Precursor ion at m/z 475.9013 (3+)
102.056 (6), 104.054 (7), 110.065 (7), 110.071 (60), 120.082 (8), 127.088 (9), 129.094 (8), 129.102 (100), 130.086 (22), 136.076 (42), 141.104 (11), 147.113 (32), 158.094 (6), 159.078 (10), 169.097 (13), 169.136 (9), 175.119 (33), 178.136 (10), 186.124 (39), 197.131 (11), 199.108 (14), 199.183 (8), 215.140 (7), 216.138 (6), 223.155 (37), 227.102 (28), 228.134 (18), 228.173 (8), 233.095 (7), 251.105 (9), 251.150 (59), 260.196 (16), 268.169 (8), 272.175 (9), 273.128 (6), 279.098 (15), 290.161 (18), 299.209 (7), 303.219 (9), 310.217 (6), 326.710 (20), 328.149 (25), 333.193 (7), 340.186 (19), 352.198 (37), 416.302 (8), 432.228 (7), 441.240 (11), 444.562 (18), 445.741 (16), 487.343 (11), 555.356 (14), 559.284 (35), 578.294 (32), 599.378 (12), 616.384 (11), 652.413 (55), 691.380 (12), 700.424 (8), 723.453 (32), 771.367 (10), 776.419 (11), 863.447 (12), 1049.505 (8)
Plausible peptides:
1. NVYDASC[+57.0215]EAIKR, very strong
Modified residues: carbamidomethylation on C7
Theoretical neutral mass: 1424.6718 Da
Intensity explained: 17%
Bonds covered: 8 of 11
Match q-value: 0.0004
Neutral mass: 1424.682 Da
Interpreted peaks:
imm(Y) 136.076
a2 186.124
y1 175.119
y7 863.447
y5 616.384
y6 776.419
y4 487.343
y2 303.219
y9 1049.505
y3 416.302
y7^2 432.228
y1-NH3 158.094
imm(E) 102.056

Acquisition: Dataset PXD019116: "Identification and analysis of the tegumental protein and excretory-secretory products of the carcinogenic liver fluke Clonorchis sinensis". The study covers Rattus norvegicus and Clonorchis sinensis. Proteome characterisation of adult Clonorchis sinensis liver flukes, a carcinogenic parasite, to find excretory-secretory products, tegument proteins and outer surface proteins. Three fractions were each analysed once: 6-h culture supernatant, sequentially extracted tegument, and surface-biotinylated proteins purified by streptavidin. Experimental condition: time: adult stage. Cleaved with trypsin. Which instrument? LTQ Orbitrap Elite.